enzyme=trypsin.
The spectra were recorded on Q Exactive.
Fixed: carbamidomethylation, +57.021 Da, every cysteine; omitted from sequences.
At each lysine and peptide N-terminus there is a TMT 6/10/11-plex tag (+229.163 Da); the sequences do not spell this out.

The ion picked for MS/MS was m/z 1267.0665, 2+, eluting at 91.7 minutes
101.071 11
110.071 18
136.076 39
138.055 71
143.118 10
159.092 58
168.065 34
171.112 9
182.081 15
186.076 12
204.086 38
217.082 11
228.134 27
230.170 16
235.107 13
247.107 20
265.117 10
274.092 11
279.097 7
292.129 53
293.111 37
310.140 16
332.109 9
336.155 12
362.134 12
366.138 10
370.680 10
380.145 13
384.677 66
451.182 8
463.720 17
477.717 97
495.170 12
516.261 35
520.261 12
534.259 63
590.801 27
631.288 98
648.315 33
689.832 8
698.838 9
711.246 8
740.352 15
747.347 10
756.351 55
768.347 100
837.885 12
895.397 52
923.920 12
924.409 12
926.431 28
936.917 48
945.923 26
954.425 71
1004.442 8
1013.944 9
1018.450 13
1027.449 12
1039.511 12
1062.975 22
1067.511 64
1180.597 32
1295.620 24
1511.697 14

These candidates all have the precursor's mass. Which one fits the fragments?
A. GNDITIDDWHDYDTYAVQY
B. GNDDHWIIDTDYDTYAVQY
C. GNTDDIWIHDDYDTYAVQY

It's B: GNDDHWIIDTDYDTYAVQY.

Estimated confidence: 99%
Annotation:
182.08,y1
310.14,y2
516.26,b3
631.29,b4
768.35,b5
954.43,b6
1067.51,b7
1180.60,b8
1295.62,b9
648.32,b9++
698.84,b10++
1511.70,b11
756.35,b11++
837.89,b12++
895.40,b13++
945.92,b14++
1027.45,b15++
1062.98,b16++
292.13,y2-H2O
293.11,y2-NH3
1004.44,y8-H2O
689.83,b10-H2O++
747.35,b11-H2O++
936.92,b14-H2O++
1018.45,b15-H2O++
740.35,a5
926.43,a6
1039.51,a7
143.12,int. AV-CO
171.11,int. AV
217.08,int. DT
228.13,int. VQ
235.11,int. YA
247.11,int. TY-H2O
265.12,int. TY
279.10,int. DY
332.11,int. DTD
336.16,int. TYA
362.13,int. TDY-H2O
380.15,int. TDY
451.18,int. DTYA
495.17,int. DTDY
101.07,Q immonium
110.07,H immonium
136.08,Y immonium
159.09,W immonium
230.17,cleaved tag